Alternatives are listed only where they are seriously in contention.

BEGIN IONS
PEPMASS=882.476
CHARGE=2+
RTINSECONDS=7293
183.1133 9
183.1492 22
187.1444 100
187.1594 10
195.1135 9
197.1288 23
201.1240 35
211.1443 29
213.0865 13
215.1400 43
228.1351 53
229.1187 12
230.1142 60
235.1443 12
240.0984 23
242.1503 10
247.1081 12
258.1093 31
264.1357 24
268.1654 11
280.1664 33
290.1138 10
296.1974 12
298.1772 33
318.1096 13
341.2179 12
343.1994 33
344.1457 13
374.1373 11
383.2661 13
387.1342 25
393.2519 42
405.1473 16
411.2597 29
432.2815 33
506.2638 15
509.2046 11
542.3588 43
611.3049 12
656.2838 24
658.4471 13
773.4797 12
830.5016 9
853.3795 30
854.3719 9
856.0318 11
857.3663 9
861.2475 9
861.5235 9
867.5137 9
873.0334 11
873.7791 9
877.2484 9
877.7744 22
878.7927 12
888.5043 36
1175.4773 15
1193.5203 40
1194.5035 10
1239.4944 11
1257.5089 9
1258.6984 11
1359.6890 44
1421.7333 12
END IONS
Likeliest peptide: TLQYGEALDDLLTAIK - highly likely, 90%
PTMs: none | Elemental formula: C79H130N18O27 | Calculated monoisotopic mass: 1762.9353 Da | Bond coverage: 7 of 15 | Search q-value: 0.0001 | Neutral mass: 1762.937 Da
Fragment ions:
y4 432.2815
y6 658.4471
y7 773.4797
y8 888.5043
y12 1258.6984
y13 1421.7333
b2 215.1400
b3 343.1994
b4 506.2638
b2-H2O 197.1288
a2 187.1444
GEA-H2O internal 240.0984
GEA internal 258.1093
LDD internal 344.1457

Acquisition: Proteolytic enzyme: trypsin. Run on Q Exactive, fragmented with HCD.